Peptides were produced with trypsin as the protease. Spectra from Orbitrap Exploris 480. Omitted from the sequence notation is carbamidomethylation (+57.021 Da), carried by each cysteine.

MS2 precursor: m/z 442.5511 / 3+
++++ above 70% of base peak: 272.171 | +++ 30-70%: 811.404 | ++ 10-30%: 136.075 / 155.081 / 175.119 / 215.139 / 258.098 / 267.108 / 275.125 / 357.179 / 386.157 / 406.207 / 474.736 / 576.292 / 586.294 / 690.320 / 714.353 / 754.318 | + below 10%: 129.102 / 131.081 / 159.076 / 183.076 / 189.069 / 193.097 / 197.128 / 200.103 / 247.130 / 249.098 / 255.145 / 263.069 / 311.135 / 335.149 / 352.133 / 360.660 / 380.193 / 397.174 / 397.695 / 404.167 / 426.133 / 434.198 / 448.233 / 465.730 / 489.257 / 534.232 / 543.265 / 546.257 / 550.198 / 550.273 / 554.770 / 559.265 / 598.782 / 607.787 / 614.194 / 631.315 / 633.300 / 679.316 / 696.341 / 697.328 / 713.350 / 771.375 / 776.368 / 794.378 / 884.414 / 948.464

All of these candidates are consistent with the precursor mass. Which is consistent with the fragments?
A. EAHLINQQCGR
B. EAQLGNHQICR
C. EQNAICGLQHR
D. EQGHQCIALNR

Best fit: B
The number of matched b and y ions is 1 for A, 7 for B, 1 for C and 1 for D.

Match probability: 0.99
Fragment annotation: 175.119 y1, 576.292 y4, 357.179 y5 2+, 183.076 b2-H2O, 311.135 b3-H2O, 448.233 y3, 434.198 y7-NH3 2+, 335.149 y2, 554.770 y9-NH3 2+, 713.350 y5, 884.414 y7, 559.265 y4-NH3
Probably mixed in: MGYM[Oxidation]DPR, 2+, precursor 443.18. Ions: 189.069 b2, 272.171 y2, 352.133 b3, 534.232 y4, 614.194 b5, 754.318 y6